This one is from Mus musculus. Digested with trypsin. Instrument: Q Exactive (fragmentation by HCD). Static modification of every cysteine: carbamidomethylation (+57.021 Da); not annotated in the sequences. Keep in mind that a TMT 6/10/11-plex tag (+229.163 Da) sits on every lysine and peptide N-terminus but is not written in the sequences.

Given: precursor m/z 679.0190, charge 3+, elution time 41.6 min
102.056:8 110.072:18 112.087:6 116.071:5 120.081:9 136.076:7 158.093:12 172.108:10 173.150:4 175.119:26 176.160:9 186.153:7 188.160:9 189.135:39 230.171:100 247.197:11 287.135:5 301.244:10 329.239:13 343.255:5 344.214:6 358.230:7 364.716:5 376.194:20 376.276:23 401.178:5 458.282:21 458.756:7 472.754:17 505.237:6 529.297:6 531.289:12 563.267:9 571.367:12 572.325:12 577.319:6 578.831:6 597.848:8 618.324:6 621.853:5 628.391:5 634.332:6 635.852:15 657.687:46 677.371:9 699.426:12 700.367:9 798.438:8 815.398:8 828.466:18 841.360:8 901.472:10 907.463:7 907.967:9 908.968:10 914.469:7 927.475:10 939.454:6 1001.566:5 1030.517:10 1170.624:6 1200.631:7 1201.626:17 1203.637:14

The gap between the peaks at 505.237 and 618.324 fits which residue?
The gap amounts to 113.087; the matching residue is leucine or isoleucine (L/I) at residue mass 113.084.

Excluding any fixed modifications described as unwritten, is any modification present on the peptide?
Yes, as follows: oxidation on M10.

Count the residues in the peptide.
The peptide has 16 residues.

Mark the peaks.
175.119  y1 +R
376.194  y4 +GSG
505.237  y5 +E
618.324  y6 +L
344.214  b1 +N
572.325  b3 +ID
364.716  b4^2+ +R
472.754  b6^2+ +SE
529.297  b7^2+ +I
578.831  b8^2+ +V
635.852  b9^2+ +N
158.093  y1-NH3
815.398  y8-CH4SO
914.469  y9-CH4SO
798.438  b5-NH3
927.475  b6-NH3
700.367  b10-H2O^2+
657.687  prec-CH4SO^3+
102.056  imm. E
112.087  imm. R-NH3
230.171  tag ion

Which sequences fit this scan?
NIDRSEIVNM[+15.9949]LEGSGR
Chance of being right: 0.99
Alternatives: none in contention

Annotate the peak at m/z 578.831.
The ion b8^2+ gives the peak at m/z 578.831; it corresponds to the first 8 residues (NIDRSEIV), charge 2+.